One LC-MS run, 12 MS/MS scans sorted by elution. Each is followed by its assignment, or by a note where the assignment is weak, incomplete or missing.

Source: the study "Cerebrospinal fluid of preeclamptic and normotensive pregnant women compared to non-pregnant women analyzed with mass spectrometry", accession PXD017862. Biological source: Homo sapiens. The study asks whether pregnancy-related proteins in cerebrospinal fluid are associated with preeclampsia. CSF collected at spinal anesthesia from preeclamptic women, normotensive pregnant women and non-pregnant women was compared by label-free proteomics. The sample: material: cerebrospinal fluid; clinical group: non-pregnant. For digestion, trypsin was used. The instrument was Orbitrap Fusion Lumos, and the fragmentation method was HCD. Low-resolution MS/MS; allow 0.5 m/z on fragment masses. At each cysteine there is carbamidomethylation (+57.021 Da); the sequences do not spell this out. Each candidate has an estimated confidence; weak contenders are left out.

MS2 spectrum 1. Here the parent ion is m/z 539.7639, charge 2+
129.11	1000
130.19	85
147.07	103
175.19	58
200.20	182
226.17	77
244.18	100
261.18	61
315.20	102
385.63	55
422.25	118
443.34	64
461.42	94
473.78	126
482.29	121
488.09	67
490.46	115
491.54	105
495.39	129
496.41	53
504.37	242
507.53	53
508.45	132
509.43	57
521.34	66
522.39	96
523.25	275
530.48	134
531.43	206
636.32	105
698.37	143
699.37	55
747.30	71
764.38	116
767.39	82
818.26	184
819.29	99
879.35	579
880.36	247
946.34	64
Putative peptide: AKDQLTCN[+0.9840]K 90%
Labelled peaks: 129.11 is y1-H2O+ | 879.35 is y7+ | 523.25 is y4+ | 880.36 is y7+ M+1 | 504.37 is y8++ | 200.20 is b2+ | 495.39 is y8-H2O++ | 422.25 is y3+ | 764.38 is y6+ | 636.32 is y5+ | 147.07 is y1+ | 315.20 is b3+ | 244.18 is y2-H2O+ | 747.30 is y6-NH3+ | 443.34 is b4+

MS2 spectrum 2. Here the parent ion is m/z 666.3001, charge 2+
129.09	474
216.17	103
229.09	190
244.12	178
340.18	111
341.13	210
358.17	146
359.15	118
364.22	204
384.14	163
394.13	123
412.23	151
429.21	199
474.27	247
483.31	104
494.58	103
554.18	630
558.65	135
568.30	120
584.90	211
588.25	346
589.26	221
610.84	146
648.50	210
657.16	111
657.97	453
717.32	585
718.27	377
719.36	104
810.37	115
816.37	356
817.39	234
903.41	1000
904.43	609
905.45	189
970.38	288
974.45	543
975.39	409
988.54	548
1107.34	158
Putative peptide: GGNQ[+0.9840]ASVENGNAGR 90%; GGN[+0.9840]QASVENGNAGR 5%
Too few site-determining ions to place the modification firmly.
Labelled peaks (first sequence): 903.41 is y9+ | 904.43 is y9+ M+1 | 717.32 is y7+ | 974.45 is y10+ | 975.39 is y10+ M+1 | 816.37 is y8+ | 588.25 is y6+ | 474.27 is y5+ | 817.39 is y8+ M+1 | 341.13 is b4-NH3+ | 429.21 is b5+ | 229.09 is b3+ | 412.23 is b5-NH3+ | 358.17 is b4+ | 657.16 is prec-H2O++ | 340.18 is b4-H2O+

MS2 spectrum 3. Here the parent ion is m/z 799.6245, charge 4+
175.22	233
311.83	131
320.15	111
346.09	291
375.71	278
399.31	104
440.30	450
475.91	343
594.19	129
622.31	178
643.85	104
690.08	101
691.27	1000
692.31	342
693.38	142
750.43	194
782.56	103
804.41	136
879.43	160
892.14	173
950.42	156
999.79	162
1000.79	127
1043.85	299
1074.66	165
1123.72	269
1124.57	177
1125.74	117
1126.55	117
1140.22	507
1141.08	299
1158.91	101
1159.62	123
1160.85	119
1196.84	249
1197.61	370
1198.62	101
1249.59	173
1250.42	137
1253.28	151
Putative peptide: RHQEAQEACSSQ[+0.9840]GLILHGSGMLLPCGSDR 85%
Labelled peaks: 691.27 is y6+ | 1140.22 is b21++ | 440.30 is b7++ | 1197.61 is b10+ | 475.91 is b8++ | 692.31 is y6+ M+1 | 1043.85 is y20++ | 346.09 is y6++ | 375.71 is b6++ | 1123.72 is y21++ | 1196.84 is b22++ | 175.22 is y1+ | 750.43 is b6+ | 622.31 is b5+ | 1249.59 is y12+ | 892.14 is y17++ | 1074.66 is b20++ | 879.43 is b7+ | 950.42 is b8+ | 1253.28 is b23++ | 1250.42 is y12+ M+1 | 804.41 is y7+ | 311.83 is b5++ | 594.19 is y5+ | 1198.62 is b10+ M+1 | 1158.91 is y22++

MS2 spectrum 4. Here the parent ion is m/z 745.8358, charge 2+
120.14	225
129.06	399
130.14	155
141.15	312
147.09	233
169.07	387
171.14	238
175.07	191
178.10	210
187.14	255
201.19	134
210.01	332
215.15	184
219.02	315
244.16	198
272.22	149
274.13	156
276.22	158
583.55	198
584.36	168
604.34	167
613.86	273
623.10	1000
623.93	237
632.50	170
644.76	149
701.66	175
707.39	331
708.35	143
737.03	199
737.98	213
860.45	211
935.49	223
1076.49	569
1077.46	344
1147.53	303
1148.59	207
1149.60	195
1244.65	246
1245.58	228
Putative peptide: DMPASEDLQDLQ[+0.9840]K 90%; DMPASEDLQ[+0.9840]DLQK 5%
Too few site-determining ions to place the modification firmly.
Labelled peaks (first sequence): 623.10 is y11++ | 1076.49 is y9+ | 129.06 is y1-H2O+ | 1077.46 is y9+ M+1 | 219.02 is a2+ | 1147.53 is y10+ | 613.86 is y11-H2O++ | 1244.65 is y11+ | 147.09 is y1+ | 1245.58 is y11+ M+1 | 860.45 is y7+ | 1148.59 is y10+ M+1 | 737.03 is prec-H2O++ | 632.50 is y5+ | 276.22 is y2+

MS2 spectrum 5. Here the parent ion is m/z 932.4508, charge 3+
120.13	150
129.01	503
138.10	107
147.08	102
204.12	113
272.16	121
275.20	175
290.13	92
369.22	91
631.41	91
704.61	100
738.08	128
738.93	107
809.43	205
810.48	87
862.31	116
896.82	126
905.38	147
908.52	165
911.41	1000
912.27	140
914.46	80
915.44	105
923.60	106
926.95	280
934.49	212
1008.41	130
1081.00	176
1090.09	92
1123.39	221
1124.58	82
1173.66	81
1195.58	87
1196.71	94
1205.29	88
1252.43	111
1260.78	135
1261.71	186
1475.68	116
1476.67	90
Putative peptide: LVRPEVDVM[+15.9949]CTAFHDN[+0.9840]EETFLKK 35%
Labelled peaks: 129.01 is y1-H2O+ | 809.43 is b7+ | 1261.71 is y10+ | 275.20 is y2+ | 908.52 is b8+ | 120.13 is immonium F | 138.10 is y2++ | 147.08 is y1+ | 631.41 is y10++ | 369.22 is b3+ | 1195.58 is b20-H2O++ | 810.48 is b7+ M+1

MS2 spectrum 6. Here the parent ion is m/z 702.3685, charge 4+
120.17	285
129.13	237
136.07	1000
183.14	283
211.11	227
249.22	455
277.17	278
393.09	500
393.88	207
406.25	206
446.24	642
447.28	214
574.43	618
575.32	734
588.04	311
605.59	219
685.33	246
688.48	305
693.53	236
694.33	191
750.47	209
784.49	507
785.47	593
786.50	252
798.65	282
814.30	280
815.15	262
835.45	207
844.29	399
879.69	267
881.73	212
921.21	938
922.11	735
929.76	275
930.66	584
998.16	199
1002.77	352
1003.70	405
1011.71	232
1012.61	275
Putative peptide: YLEVQYKPQVHIQMTYPLQ[+0.9840]GLTR 45%; YLEVQ[+0.9840]YKPQVHIQMTYPLQGLTR 15%; YLEVQYKPQ[+0.9840]VHIQMTYPLQGLTR 15%; YLEVQYKPQVHIQ[+0.9840]MTYPLQGLTR 10%
Too few site-determining ions to place the modification firmly.
Labelled peaks (first sequence): 136.07 is immonium Y | 921.21 is b15-H2O++ | 575.32 is y5+ | 446.24 is y4+ | 785.47 is y7+ | 249.22 is a2+ | 844.29 is y21+++ | 1002.77 is b16-H2O++ | 688.48 is y6+ | 814.30 is b13++ | 277.17 is b2+ | 879.69 is b14++ | 786.50 is y7+ M+1 | 693.53 is b11++ | 1011.71 is b16++ | 447.28 is y4+ M+1 | 406.25 is b3+

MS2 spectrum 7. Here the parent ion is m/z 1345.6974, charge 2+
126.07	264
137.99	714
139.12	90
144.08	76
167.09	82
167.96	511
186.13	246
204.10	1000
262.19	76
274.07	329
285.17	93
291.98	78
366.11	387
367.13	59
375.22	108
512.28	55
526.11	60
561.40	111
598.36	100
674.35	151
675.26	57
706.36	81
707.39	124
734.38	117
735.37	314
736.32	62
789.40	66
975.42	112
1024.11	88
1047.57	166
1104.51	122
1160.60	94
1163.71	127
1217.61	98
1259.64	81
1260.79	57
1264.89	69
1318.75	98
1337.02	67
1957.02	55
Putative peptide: GVQIQ[+0.9840]AHPSQLVLTLEGEDLGELDK 50%; GVQIQAHPSQ[+0.9840]LVLTLEGEDLGELDK 40%
Too few site-determining ions to place the modification firmly.
Labelled peaks (first sequence): 735.37 is b7+ | 1047.57 is b10+ | 674.35 is y6+ | 707.39 is a7+ | 1104.51 is y10+ | 975.42 is y9+ | 561.40 is y5+ | 375.22 is y3+ | 598.36 is b6+ | 1217.61 is y11+ | 1318.75 is y12+ | 1160.60 is b11+ | 285.17 is b3+ | 1259.64 is b12+ | 262.19 is y2+ | 789.40 is y7+ | 736.32 is b7+ M+1 | 675.26 is y6+ M+1 | 1260.79 is b12+ M+1

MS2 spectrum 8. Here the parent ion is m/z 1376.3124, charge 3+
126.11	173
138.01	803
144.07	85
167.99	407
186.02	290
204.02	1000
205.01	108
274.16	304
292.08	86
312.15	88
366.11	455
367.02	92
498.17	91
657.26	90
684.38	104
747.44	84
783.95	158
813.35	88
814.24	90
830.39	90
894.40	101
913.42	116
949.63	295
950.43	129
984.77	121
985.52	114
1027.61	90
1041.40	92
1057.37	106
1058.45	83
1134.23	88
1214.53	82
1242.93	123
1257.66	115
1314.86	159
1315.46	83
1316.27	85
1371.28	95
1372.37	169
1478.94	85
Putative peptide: VTEANWETIQGGVIGSGCGQLAPYAHGDSLYFNGCQIR isolated at M+1 85%
Labelled peaks: 1372.37 is y11+ | 1314.86 is y24++ | 783.95 is y13++ | 1242.93 is y22++ or y34+++ | 913.42 is b8-H2O+ | 1257.66 is y10+ | 1057.37 is y8+ | 684.38 is b6-NH3+ or b13-H2O++ | 894.40 is y7+ | 1371.28 is y25++ | 1041.40 is y18++ | 498.17 is b5-NH3+ | 830.39 is b7+ | 813.35 is b7-NH3+ | 1134.23 is y20++ | 312.15 is b3-H2O+ | 1478.94 is b29++ | 747.44 is y6+ | 1058.45 is y8+ M+1 | 1214.53 is y21++

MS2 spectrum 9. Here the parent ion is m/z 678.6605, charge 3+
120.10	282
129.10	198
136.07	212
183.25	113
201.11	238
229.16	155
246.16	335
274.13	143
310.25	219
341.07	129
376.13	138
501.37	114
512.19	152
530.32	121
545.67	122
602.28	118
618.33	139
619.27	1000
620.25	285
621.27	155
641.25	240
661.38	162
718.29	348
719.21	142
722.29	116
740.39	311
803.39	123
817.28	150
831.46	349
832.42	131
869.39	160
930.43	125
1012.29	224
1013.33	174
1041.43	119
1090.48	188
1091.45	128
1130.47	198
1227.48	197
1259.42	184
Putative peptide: CLPGEFVSEALLVPEGCR[+0.9840] 30%
Labelled peaks: 619.27 is y5+ | 831.46 is y7+ | 718.29 is y6+ | 246.16 is a2+ | 620.25 is y5+ M+1 | 120.10 is immonium F | 310.25 is y5++ | 1090.48 is b10+ | 274.13 is b2+ | 719.21 is y6+ M+1 | 376.13 is y3-NH3+ | 1091.45 is b10+ M+1 | 930.43 is b17++ | 803.39 is b7+ | 545.67 is b10++ | 602.28 is b11++ or y5-NH3+ | 501.37 is b9-H2O++

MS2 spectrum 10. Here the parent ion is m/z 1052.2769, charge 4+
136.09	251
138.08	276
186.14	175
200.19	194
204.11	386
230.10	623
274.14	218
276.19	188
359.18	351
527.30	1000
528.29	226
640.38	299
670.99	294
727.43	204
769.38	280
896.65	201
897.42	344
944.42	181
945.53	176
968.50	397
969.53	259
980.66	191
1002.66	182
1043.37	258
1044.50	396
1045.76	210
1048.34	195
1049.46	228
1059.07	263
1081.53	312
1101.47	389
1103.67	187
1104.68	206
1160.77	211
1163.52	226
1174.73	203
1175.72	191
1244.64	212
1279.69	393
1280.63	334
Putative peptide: GIFGDHPGHSYGDLPGPSPAQLFQDSGLLYLAQELPAPSR isolated at M+1 90%
Labelled peaks: 527.30 is y5+ | 968.50 is y9+ | 1044.50 is b21++ | 1101.47 is b22++ | 359.18 is y3+ | 897.42 is y8+ | 1081.53 is y10+ | 640.38 is y6+ | 670.99 is b13++ | 769.38 is y7+ | 969.53 is y9+ M+1 | 136.09 is immonium Y | 528.29 is y5+ M+1 | 1244.64 is y11+ | 727.43 is b14++ | 1174.73 is b23++ | 896.65 is b18++ | 980.66 is b20++ | 1103.67 is b32+++

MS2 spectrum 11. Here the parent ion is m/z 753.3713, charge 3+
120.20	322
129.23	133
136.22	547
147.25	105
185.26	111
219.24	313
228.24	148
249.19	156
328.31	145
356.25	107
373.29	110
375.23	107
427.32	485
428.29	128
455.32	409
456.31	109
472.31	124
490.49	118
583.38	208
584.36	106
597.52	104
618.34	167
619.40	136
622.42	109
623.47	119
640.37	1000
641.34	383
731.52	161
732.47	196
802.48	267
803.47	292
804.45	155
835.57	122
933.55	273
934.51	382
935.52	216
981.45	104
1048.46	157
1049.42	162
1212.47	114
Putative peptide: VQLSNDFDEYIMAIEQ[+0.9840]TIK 50%; VQLSNDFDEYIMAIEQTIK isolated at M+1 40%
Deamidation and a 13C precursor both add about 1 Da.
Labelled peaks (first sequence): 640.37 is b6-NH3+ | 136.22 is immonium Y | 641.34 is b6-NH3+ M+1 | 934.51 is y8+ | 120.20 is immonium F | 803.47 is y7+ | 935.52 is y8+ M+1 | 732.47 is y6+ | 1048.46 is b9+ | 228.24 is b2+ | 619.40 is y5+ | 129.23 is y1-H2O+ | 472.31 is y4-H2O+ | 147.25 is y1+ | 597.52 is b10-H2O++ or y10-NH3++

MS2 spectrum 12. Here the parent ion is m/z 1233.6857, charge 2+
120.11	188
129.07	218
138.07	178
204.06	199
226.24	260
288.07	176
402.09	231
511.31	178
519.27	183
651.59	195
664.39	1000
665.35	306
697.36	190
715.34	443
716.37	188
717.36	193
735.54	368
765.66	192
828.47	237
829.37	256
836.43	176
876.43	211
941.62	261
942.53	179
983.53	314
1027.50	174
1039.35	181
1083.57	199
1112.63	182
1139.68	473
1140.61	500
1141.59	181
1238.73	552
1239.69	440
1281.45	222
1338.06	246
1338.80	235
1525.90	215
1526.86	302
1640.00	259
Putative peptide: ADSQAQ[+0.9840]LLLSTVVGVFTAPGLHLK 85%; ADSQ[+0.9840]AQLLLSTVVGVFTAPGLHLK 10%
Too few site-determining ions to place the modification firmly.
Labelled peaks (first sequence): 664.39 is y6+ | 1238.73 is y12+ | 1140.61 is y22++ | 1139.68 is y11+ | 715.34 is b7+ | 1239.69 is y12+ M+1 | 735.54 is y7+ | 983.53 is y9+ | 665.35 is y6+ M+1 | 941.62 is b9+ | 828.47 is b8+ | 402.09 is b4+ | 129.07 is y1-H2O+ | 1525.90 is y15+ | 876.43 is y17++ | 717.36 is y7-H2O+ | 697.36 is b7-H2O+ | 120.11 is immonium F | 716.37 is b7+ M+1 | 1112.63 is b11-NH3+ | 942.53 is b9+ M+1 | 836.43 is y8+